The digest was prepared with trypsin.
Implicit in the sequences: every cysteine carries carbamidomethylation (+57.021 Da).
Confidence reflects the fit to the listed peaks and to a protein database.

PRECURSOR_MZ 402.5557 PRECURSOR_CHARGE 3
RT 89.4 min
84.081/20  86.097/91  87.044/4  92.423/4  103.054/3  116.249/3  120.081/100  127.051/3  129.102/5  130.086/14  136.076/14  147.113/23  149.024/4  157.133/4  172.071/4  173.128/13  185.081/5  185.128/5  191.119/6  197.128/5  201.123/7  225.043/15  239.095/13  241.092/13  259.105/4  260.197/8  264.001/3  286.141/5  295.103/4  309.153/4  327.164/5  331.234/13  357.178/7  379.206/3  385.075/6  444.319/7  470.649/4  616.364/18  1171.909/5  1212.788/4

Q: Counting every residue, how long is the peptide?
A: 12 residues in total.

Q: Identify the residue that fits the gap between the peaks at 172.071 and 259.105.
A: Measured gap 87.034 versus residue mass 87.032: a match to serine (S).

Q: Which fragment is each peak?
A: y(1) (147.113); y(2) (260.197); y(3) (331.234); y(4) (444.319); y(6) (616.364); b(2) (172.071); b(3) (259.105); y(1)-H2O (129.102); y(1)-NH3 (130.086); b(3)-H2O (241.092); internal IA-CO (157.133); internal SI-CO (173.128); internal IA (185.128); internal SI (201.123); internal GDI (286.141); internal GDIA (357.178); Imm-K-NH3 (84.081); Imm-L/I (86.097); Imm-F (120.081)

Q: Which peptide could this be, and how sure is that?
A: GNSIAFGDIAIK
Confidence: very high, 99%
Runners-up: none

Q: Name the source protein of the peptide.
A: Large ribosomal subunit protein uL16 (rplP, P56041, Helicobacter pylori), residues 24 to 35.

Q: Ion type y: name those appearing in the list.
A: y1, y2, y3, y4 and y6.